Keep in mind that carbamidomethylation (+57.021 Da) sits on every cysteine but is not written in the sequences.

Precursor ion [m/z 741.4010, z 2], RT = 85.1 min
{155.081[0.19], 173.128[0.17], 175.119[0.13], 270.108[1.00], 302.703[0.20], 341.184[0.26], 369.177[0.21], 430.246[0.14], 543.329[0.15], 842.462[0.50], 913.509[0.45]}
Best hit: SLPGDVAGIELPASR (probable)
Monoisotopic mass: 1480.7886 Da; Share of listed intensity explained: 86%; Backbone bonds with an ion: 5 of 14; Observed mass: 1480.787 Da
Annotation:
mz,ion
155.081,internal PG
173.128,a2
175.119,y1
270.108,internal PGD
369.177,internal PGDV
430.246,y4
543.329,y5
842.462,y8
913.509,y9

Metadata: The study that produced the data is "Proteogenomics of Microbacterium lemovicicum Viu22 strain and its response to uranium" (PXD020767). Source species: Microbacterium sp. LEw-1055. Sample details: strain: Viu22. Digestion protease: trypsin. Instrument for these spectra: Q Exactive HF.